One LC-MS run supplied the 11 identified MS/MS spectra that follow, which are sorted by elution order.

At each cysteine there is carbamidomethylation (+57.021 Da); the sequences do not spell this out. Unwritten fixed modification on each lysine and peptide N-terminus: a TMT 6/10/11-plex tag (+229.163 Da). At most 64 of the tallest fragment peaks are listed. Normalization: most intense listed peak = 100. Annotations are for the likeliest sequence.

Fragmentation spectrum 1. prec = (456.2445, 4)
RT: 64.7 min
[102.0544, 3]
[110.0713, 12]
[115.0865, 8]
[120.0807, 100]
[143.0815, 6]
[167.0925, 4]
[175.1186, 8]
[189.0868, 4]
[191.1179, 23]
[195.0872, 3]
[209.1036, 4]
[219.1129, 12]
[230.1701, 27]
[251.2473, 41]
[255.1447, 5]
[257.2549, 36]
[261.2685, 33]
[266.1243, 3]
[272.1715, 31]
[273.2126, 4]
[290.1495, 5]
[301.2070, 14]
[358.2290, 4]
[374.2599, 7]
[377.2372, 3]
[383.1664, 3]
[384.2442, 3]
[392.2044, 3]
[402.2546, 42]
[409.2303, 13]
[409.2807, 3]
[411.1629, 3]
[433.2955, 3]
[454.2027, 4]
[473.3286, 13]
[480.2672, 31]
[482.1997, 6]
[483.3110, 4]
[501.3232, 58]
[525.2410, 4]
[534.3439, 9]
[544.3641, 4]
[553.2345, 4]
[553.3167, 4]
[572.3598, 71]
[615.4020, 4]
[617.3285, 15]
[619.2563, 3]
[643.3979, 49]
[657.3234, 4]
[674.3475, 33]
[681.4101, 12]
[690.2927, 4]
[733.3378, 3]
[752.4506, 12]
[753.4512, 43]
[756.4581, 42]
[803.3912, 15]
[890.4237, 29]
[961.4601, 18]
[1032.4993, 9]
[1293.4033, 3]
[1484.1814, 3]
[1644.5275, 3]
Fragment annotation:
y1: 175.12
y2: 272.17
y3: 409.23
y4: 480.27
y5: 617.33
y6: 674.35
y7: 803.39
y8: 890.42
y9: 961.46
y10: 1032.50
b1: 301.21
b2: 402.25
b3: 501.32
b4: 572.36
b5: 643.40
y2-NH3: 255.14
y3-NH3: 392.20
y6-NH3: 657.32
b2-H2O: 384.24
b3-H2O: 483.31
a1: 273.21
a2: 374.26
a3: 473.33
a4: 544.36
a5: 615.40
AA-CO internal: 115.09
AA internal: 143.08
GH-CO internal: 167.09
AF-CO internal: 191.12
GH internal: 195.09
HA internal: 209.10
AF internal: 219.11
GHA internal: 266.12
AAF internal: 290.15
SEGH internal: 411.16
immonium E: 102.05
immonium H: 110.07
immonium F: 120.08
intact tag: 230.17
Match: ATVAAFAASEGHAHPR (high)
PTMs: only the fixed ones
Monoisotopic mass: 1820.9485 Da
Intensity explained: 71%
Species: Mytilus galloprovincialis

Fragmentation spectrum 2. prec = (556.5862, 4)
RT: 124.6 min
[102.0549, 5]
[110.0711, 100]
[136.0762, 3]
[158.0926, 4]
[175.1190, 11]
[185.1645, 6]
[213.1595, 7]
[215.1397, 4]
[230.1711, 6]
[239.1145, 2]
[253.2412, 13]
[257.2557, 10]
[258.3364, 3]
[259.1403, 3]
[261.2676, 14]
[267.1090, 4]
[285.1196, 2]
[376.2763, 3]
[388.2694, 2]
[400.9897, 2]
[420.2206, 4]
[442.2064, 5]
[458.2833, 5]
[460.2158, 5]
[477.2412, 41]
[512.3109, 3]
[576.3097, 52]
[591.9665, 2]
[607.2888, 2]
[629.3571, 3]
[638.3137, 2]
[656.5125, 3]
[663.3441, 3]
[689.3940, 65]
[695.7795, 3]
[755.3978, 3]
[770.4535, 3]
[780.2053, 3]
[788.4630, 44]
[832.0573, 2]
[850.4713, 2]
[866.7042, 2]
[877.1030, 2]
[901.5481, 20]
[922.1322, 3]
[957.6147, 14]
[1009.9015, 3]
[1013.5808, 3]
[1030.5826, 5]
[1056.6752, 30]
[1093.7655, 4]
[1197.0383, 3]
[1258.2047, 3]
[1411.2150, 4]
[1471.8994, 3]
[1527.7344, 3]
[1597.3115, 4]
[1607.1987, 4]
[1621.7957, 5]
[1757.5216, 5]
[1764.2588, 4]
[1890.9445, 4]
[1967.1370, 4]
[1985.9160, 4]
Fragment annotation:
y1: 175.12
y4: 420.22
y5: 477.24
y6: 576.31
y7: 689.39
y8: 788.46
y9: 901.55
y10: 1030.58
b2: 458.28
b5: 957.61
b6: 1056.68
y1-NH3: 158.09
y2-NH3: 259.14
y5-NH3: 460.22
y8-H2O: 770.45
IV-CO internal: 185.16
IV internal: 213.16
HE-CO internal: 239.11
HE internal: 267.11
immonium E: 102.05
immonium H: 110.07
intact tag: 230.17
Match: LDKAAVHEIVLVGGSTR (high)
PTMs: only the fixed ones
Monoisotopic mass: 2222.3152 Da
Intensity explained: 73%

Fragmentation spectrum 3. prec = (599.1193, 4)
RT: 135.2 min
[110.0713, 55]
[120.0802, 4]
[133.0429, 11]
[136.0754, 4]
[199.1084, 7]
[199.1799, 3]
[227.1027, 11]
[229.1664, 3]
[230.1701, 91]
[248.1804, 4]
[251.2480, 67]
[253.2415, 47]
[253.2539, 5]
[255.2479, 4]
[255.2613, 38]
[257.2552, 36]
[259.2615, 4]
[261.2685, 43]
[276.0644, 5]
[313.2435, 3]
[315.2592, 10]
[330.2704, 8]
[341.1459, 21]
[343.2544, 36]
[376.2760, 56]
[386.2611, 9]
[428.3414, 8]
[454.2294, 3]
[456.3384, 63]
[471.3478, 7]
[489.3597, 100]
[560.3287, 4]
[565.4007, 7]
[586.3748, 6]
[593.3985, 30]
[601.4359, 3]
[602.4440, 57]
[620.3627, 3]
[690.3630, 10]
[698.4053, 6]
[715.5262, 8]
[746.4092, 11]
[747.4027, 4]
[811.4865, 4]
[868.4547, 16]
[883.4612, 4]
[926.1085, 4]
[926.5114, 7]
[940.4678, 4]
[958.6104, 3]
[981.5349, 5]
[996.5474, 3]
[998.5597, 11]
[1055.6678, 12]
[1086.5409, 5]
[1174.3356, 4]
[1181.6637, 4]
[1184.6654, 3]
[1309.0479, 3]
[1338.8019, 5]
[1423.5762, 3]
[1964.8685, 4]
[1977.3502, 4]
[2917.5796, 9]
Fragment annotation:
y1: 376.28
y2: 489.36
y3: 602.44
y4: 715.53
y6: 958.61
y7: 1055.67
b1: 343.25
b2: 456.34
b3: 593.40
b5: 868.45
b6: 981.53
b7: 1338.80
y2-H2O: 471.35
a1: 315.26
a2: 428.34
a3: 565.40
PE-CO internal: 199.11
PE internal: 227.10
CD internal: 276.06
PEN internal: 341.15
PENI internal: 454.23
DLK internal: 586.37
KPEN internal: 698.41
CDLK internal: 746.41
immonium H: 110.07
immonium C(cam): 133.04
intact tag: 230.17
Match: IIHCDLKPENILLK (high)
PTMs: only the fixed ones
Monoisotopic mass: 2392.4485 Da
Intensity explained: 63%
Species: Mytilus galloprovincialis

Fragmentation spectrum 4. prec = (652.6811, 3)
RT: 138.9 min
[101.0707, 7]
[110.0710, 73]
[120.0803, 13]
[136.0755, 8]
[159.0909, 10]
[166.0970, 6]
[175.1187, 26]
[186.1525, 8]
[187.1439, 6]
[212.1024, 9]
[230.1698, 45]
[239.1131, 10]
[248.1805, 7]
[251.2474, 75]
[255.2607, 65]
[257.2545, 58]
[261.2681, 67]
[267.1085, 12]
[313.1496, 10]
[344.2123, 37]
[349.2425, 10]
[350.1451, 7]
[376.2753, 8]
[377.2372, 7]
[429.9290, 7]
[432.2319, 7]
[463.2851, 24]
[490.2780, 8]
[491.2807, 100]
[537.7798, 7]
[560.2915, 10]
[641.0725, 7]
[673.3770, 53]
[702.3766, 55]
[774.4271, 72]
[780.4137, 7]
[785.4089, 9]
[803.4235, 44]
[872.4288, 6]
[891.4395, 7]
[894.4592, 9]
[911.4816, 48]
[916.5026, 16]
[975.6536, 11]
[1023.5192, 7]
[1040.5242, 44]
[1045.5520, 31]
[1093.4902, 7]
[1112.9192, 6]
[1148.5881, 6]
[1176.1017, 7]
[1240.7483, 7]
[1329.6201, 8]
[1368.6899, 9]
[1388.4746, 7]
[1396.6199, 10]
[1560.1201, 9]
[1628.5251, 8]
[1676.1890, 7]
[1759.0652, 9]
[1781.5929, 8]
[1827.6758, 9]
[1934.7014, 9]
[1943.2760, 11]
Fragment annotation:
y1: 175.12
y3: 432.23
y4: 560.29
y5: 673.38
y6: 774.43
y7: 911.48
y8: 1040.52
y11: 1368.69
b1: 344.21
b2: 491.28
b4: 702.38
b5: 803.42
b6: 916.50
b7: 1045.55
y7-NH3: 894.46
b5-H2O: 785.41
a2: 463.29
PN internal: 212.10
HT internal: 239.11
EH internal: 267.11
PNT internal: 313.15
immonium Q: 101.07
immonium H: 110.07
immonium F: 120.08
immonium W: 159.09
intact tag: 230.17
Match: NFPNTIEHTLQWAR (high)
PTMs: only the fixed ones
Monoisotopic mass: 1955.0216 Da
Intensity explained: 60%
Species: Mytilus galloprovincialis

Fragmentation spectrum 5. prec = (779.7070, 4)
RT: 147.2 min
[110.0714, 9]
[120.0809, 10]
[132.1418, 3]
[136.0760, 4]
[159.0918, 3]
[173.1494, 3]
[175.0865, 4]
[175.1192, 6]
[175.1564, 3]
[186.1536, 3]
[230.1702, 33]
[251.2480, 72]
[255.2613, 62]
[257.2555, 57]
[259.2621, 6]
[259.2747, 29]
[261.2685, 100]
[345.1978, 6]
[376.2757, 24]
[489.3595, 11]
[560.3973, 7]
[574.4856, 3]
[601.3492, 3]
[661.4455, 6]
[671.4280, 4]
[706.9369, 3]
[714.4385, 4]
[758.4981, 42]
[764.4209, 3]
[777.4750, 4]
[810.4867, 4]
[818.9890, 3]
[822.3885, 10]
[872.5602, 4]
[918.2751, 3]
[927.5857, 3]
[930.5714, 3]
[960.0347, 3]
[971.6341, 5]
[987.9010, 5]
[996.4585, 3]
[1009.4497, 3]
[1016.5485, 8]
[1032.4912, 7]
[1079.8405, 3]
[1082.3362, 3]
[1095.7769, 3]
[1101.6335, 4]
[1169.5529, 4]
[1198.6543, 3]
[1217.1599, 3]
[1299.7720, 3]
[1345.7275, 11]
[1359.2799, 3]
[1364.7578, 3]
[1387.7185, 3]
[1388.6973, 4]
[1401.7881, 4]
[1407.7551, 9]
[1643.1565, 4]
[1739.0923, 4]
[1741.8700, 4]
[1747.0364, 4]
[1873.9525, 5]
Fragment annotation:
y1: 376.28
y2: 489.36
y3: 560.40
y4: 661.45
y5: 758.50
y17++: 1016.55
b1: 345.20
b4: 872.56
b5: 971.63
b11++: 777.48
y9-NH3: 1198.65
y10-NH3: 1345.73
b12-H2O++: 818.99
immonium F: 120.08
intact tag: 230.17
Match: DGKLVINGNAITVFGERDPTAIK (fairly high)
PTMs: only the fixed ones
Monoisotopic mass: 3114.8010 Da
Intensity explained: 26%

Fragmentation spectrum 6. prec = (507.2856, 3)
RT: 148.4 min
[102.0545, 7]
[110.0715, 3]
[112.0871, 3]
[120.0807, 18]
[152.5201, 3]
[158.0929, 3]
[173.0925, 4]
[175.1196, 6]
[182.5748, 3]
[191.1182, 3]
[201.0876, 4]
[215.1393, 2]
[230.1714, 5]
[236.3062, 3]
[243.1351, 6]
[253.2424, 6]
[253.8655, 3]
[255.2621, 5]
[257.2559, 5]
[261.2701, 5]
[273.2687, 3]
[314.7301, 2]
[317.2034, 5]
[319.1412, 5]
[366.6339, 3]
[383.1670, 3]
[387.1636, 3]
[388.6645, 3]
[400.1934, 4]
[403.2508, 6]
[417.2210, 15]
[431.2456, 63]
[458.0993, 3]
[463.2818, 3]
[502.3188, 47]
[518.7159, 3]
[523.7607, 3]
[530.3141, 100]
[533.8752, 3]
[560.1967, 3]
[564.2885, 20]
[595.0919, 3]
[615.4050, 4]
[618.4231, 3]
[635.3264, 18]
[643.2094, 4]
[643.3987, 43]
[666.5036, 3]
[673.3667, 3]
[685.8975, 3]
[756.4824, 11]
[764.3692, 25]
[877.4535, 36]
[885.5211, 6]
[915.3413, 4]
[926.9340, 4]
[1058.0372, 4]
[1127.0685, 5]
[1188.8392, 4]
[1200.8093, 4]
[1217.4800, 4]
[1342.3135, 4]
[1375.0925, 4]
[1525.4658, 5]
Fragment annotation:
y1: 175.12
y4: 417.22
y5: 564.29
y6: 635.33
y7: 764.37
y8: 877.45
b1: 317.20
b2: 431.25
b3: 530.31
b4: 643.40
b5: 756.48
b6: 885.52
y1-NH3: 158.09
y4-NH3: 400.19
a2: 403.25
a3: 502.32
a4: 615.41
EA-CO internal: 173.09
EA internal: 201.09
LE-CO internal: 215.14
LE internal: 243.14
FGN internal: 319.14
immonium E: 102.05
immonium R-NH3: 112.09
immonium F: 120.08
intact tag: 230.17
Match: SNVILEAFGNAR (high)
PTMs: only the fixed ones
Monoisotopic mass: 1518.8357 Da
Intensity explained: 77%
Species: Mytilus galloprovincialis

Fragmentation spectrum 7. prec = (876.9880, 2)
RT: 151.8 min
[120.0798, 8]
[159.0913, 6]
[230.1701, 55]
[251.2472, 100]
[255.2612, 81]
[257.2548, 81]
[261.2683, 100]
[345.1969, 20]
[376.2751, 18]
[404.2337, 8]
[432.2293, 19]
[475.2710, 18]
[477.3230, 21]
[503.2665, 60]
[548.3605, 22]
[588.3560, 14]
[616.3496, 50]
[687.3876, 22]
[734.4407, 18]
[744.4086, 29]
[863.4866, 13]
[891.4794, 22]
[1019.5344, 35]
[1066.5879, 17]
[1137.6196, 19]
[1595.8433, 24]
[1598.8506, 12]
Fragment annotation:
y1: 376.28
y2: 477.32
y3: 548.36
y4: 734.44
y7: 1066.59
y8: 1137.62
b1: 345.20
b2: 432.23
b3: 503.27
b4: 616.35
b5: 687.39
b6: 744.41
b7: 891.48
b8: 1019.53
a2: 404.23
a3: 475.27
a4: 588.36
a7: 863.49
immonium F: 120.08
immonium W: 159.09
intact tag: 230.17
Match: DSAIAGFQWATK (high)
PTMs: only the fixed ones
Monoisotopic mass: 1751.9612 Da
Intensity explained: 55%
Species: Mytilus galloprovincialis

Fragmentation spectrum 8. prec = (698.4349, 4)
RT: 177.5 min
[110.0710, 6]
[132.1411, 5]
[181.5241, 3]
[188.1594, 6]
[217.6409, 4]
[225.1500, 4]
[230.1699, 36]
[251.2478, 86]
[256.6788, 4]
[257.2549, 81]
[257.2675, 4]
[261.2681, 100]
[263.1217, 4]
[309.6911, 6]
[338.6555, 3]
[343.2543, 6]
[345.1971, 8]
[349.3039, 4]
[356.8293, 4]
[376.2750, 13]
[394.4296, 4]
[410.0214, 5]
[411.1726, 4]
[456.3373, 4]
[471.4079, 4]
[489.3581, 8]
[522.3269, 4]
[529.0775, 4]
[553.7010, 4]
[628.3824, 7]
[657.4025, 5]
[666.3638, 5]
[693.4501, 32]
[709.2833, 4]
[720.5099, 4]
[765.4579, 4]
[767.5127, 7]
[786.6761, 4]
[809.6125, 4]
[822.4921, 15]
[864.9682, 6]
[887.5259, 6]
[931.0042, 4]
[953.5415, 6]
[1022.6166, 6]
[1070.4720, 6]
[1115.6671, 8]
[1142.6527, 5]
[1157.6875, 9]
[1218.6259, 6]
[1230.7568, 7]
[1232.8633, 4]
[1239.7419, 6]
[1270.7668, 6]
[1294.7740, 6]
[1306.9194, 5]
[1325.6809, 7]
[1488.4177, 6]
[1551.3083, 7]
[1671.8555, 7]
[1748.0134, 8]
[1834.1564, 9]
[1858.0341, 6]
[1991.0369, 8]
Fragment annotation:
y1: 376.28
y2: 489.36
y4: 693.45
y5: 822.49
y7: 1294.77
b1: 345.20
b5++: 522.33
b6: 1157.69
b7: 1270.77
intact tag: 230.17
Match: DLKLDNLLLDKEGFLK (fairly high)
PTMs: only the fixed ones
Monoisotopic mass: 2789.7078 Da
Intensity explained: 20%
Species: Mytilus galloprovincialis

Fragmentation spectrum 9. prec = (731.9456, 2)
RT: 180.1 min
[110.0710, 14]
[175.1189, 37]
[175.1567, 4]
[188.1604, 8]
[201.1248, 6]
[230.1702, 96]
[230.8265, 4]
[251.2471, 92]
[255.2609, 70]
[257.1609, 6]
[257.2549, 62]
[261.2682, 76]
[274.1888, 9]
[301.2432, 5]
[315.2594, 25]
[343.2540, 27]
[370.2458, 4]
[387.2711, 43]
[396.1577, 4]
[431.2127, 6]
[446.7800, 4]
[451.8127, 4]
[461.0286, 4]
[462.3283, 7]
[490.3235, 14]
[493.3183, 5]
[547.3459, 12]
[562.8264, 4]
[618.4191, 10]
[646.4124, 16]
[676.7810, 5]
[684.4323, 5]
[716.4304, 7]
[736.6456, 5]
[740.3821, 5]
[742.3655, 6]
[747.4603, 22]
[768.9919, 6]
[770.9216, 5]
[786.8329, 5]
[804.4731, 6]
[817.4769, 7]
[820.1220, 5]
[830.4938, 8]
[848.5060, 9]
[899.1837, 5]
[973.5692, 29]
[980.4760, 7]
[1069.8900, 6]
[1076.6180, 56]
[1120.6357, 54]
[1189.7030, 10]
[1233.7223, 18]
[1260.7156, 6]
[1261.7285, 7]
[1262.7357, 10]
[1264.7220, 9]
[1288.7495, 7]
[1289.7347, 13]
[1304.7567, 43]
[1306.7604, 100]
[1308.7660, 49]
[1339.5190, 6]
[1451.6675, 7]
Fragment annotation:
y1: 175.12
y2: 274.19
y3: 387.27
y6: 716.43
y7: 817.48
y9: 973.57
y10: 1120.64
b1: 343.25
b2: 490.32
b3: 547.35
b4: 646.41
b5: 747.46
b6: 848.51
b8: 1076.62
b9: 1189.70
y2-NH3: 257.16
y3-NH3: 370.25
b6-H2O: 830.49
a1: 315.26
a2: 462.33
a4: 618.42
TTLD internal: 431.21
intact tag: 230.17
Match: LFGVTTLDIVR (high)
PTMs: only the fixed ones
Monoisotopic mass: 1461.8758 Da
Intensity explained: 42%
Species: Mytilus galloprovincialis

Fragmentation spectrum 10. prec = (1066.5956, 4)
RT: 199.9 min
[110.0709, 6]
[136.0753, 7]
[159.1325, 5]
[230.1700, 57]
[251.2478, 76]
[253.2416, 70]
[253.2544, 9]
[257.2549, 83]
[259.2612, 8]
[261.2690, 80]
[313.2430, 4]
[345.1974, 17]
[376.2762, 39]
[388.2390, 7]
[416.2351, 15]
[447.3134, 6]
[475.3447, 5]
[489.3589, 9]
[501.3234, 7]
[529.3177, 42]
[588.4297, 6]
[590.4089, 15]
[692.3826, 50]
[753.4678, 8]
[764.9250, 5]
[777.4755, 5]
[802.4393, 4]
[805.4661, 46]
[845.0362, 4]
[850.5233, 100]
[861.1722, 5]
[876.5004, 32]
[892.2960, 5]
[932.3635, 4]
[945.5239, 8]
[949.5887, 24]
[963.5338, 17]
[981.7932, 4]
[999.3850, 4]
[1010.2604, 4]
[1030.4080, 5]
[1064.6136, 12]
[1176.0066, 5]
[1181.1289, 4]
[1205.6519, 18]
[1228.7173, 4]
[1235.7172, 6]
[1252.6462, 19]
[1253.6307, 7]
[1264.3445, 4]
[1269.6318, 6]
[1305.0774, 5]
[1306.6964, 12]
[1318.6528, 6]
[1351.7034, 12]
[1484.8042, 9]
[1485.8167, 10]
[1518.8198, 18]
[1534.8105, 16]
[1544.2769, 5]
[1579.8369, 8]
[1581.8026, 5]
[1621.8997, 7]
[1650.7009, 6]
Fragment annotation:
y1: 376.28
y2: 489.36
y3: 590.41
y4: 753.47
y5: 850.52
y6: 949.59
y7: 1064.61
y11: 1484.80
b1: 345.20
b2: 416.24
b3: 529.32
b4: 692.38
b5: 805.47
b6: 876.50
b7: 963.53
b9: 1205.65
b10: 1306.70
b12: 1534.81
b7-H2O: 945.52
a2: 388.24
a3: 501.32
immonium Y: 136.08
intact tag: 230.17
y11 13C: 1485.82
Match: DALYIASLETLDNGKPFKDSYGIDVPYTIK (high)
PTMs: only the fixed ones
Monoisotopic mass: 4262.3538 Da
Intensity explained: 52%

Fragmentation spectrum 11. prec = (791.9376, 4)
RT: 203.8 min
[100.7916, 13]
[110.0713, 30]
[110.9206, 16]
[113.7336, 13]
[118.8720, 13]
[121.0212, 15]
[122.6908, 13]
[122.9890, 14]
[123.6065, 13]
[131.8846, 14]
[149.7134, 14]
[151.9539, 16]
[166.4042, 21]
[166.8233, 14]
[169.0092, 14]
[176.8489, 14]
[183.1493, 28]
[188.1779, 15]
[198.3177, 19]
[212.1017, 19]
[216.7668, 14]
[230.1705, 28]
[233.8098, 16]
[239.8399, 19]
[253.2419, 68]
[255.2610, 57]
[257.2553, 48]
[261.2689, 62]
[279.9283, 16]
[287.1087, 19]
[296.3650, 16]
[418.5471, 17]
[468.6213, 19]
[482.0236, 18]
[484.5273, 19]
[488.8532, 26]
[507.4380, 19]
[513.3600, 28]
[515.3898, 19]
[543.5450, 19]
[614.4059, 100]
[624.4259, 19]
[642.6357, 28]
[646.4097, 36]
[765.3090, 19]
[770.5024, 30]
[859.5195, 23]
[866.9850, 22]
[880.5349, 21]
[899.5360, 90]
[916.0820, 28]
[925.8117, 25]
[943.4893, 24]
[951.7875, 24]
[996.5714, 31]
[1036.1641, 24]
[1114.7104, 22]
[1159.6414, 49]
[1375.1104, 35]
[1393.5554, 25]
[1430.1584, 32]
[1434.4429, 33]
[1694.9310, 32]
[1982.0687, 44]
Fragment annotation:
y4: 646.41
y6: 859.52
y7: 996.57
y8: 1159.64
b3: 513.36
b4: 614.41
b6: 770.50
b7: 899.54
immonium H: 110.07
intact tag: 230.17
Match: VLATVGEPINPEAWLWYHNVVGNK (fairly high)
PTMs: only the fixed ones
Monoisotopic mass: 3163.7224 Da
Intensity explained: 26%
Species: Mytilus galloprovincialis

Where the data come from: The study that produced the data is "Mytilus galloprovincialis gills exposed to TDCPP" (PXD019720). The sample comes from Mytilus galloprovincialis. Experimental condition: run type: fraction series; material: gills; mixed conditions: control, solvent control (acetone) and TDCPP 10 µg/L at 7 and 28 days; extract: high pH reversed-phase peptide fraction; fraction: fraction 7. Cleavage enzyme: trypsin. For these measurements the instrument was LTQ Orbitrap Elite.